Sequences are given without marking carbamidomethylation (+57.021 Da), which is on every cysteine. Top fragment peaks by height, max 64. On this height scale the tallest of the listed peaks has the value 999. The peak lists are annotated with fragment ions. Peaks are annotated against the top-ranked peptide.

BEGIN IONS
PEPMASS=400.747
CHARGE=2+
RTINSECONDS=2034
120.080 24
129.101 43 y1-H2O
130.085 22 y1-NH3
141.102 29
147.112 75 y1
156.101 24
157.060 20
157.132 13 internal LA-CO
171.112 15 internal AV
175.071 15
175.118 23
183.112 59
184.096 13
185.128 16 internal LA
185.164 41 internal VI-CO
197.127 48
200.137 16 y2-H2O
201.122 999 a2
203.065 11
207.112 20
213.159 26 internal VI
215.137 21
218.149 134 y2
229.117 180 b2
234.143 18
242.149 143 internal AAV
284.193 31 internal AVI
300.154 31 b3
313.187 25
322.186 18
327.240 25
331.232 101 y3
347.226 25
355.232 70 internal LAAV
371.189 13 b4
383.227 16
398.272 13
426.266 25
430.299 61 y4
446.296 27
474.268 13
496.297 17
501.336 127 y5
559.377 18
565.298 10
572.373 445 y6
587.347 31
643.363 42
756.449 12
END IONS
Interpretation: DLAAVIAK
P(correct): 99%
Lower-ranked matches: none close
Modifications: none; Formula: C36H65N9O11; Bond coverage: 6 of 7; From protein: Malate dehydrogenase, mitochondrial (mdh-2, O02640); Protein positions: 127-134; Order not shown by the fragments: D1-L2

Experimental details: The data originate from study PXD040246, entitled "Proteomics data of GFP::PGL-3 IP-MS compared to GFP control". Taxon: Caenorhabditis elegans. Sample details: material: embryos; treatment: heat stress (26 °C); extract: GFP-Trap immunoprecipitation. The proteins were cleaved with trypsin. Tandem mass spectra were obtained on Orbitrap Exploris 480 by means of HCD fragmentation.